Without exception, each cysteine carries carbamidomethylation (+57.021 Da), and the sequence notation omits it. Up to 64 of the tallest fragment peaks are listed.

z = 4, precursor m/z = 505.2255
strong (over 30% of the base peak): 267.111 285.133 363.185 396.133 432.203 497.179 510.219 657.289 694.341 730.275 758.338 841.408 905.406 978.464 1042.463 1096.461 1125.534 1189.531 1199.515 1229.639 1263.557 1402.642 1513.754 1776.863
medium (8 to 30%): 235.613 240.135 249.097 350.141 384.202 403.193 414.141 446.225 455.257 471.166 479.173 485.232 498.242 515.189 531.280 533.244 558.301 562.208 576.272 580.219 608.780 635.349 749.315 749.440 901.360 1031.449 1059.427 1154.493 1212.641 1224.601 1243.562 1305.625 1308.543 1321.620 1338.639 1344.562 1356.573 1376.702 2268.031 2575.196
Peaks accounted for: 249.097 b2-H2O, 267.111 b2, 285.133 internal-FH, 363.185 y3, 384.202 internal-VFH, 396.133 b3-H2O, 414.141 b3, 432.203 internal-FHF, 446.225 y4-CH4SO, 497.179 b4-H2O, 498.242 internal-NVFH, 510.219 y4, 515.189 b4, 657.289 y5, 694.341 y6-CH4SO, 730.275 b6, 758.338 y6, 841.408 y7-CH4SO, 905.406 y7, 978.464 y8-CH4SO, 1042.463 y8, 1096.461 b9-NH3, 1125.534 y9-CH4SO, 1189.531 y9, 1224.601 y10-CH4SO, 1338.639 y11-CH4SO, 1344.562 b11-NH3, 1402.642 y11
Proposed peptide: EHM(+15.99)TTNVFHFTFM(+15.99)SEK
Confidence: 0.99
Mods: oxidation on M3 and oxidation on M13; Monoisotopic mass: 2016.8710 Da

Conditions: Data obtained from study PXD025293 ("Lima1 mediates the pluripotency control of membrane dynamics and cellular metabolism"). The sample is from Mus musculus. Conditions of this sample: treatment: proximity-dependent biotinylation of Lima1 interactors; extract: anti-biotin antibody enrichment of biotinylated peptides. The digest was prepared with trypsin. Spectrometer: timsTOF Pro. Processing: isotope clusters collapsed and converted to charge 1; other peaks left as measured.